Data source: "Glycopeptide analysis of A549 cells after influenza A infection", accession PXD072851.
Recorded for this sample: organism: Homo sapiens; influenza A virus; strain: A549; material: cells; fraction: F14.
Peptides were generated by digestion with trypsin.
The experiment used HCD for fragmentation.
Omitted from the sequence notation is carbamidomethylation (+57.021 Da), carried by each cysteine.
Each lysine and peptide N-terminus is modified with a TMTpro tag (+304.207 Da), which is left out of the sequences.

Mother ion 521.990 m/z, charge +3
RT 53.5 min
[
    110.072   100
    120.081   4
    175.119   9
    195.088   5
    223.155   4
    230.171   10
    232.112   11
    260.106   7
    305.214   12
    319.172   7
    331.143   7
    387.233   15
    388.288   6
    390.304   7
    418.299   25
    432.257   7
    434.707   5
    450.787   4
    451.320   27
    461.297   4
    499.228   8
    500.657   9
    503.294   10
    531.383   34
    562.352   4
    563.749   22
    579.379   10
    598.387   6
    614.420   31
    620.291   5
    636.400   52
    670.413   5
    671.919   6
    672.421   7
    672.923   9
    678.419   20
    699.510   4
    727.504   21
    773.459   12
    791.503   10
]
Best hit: LLM[Oxidation]LHGQK - confident
Elemental formula: C58[13C]14H124N14[15N]4O17S
Share of listed intensity explained: 70%
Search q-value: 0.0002
Protein's organism: Homo sapiens
Observed mass: 1562.948 Da
Order taken from the database: none
Annotation:
ion	m/z
y1	451.320
y2	579.379
y3	636.400
y4	773.459
y4^2	387.233
b1	418.299
b2	531.383
b3	678.419
b4	791.503
y2-17	562.352
b3-64	614.420
b4-64	727.504
a1	390.304
prec-64^3	500.657
int. HG	195.088
Imm-H	110.072
intact tag	305.214